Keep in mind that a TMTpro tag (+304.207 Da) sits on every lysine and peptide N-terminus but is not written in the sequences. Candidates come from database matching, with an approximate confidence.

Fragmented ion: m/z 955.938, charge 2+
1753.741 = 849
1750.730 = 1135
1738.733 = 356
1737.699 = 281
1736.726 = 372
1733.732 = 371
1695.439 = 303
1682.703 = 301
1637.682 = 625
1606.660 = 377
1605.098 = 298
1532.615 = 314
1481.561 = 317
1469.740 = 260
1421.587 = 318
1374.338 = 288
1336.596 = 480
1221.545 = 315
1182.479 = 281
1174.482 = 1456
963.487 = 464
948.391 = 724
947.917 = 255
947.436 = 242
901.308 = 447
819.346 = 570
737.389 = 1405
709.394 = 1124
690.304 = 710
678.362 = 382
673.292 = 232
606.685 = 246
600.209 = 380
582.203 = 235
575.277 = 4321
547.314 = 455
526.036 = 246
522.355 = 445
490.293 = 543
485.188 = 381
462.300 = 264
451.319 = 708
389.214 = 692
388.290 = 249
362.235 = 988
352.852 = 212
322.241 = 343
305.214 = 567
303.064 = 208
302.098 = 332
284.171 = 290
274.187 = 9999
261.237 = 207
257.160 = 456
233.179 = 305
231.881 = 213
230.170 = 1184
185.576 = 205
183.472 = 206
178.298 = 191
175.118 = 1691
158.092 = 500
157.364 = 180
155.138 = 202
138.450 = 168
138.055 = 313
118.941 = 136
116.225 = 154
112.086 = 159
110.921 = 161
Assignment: GQGW[Trp->Kynurenin]PEEEDGEDVR
Est. probability: 90%
Also possible: none
Formula: C73[13C]7H120N20[15N]2O32; Theoretical neutral mass: 1909.8615 Da; Intensity explained: 66%; Protein: Myosin light chain kinase, smooth muscle (Mylk, Q6PDN3); Stretches of unproven order: P5-E6, G10-E11
Peak labels: y1 = 175.12, y2 = 274.19, y3 = 389.21, y5 = 575.28, y6 = 690.30, y7 = 819.35, y8 = 948.39, y10 = 1174.48, y12 = 1421.59, b1 = 362.24, b2 = 490.29, b3 = 547.31, b4 = 737.39, b6 = 963.49, b9 = 1336.60, b12 = 1637.68, y1-17 = 158.09, y2-17 = 257.16, y13-17 = 1532.62, a2 = 462.30, a4 = 709.39, EDG internal = 302.10, PEEE internal = 485.19, imm(R-17) = 112.09, intact tag = 305.21

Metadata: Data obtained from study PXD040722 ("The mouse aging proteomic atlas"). The sample material stems from Mus musculus. Recorded for this sample: strain: C57BL/6J; genotype: wild type; mixed in run: ages 6, 15, 24 and 30 months. For digestion, trypsin was used. The mass spectrometer was Orbitrap Fusion Lumos.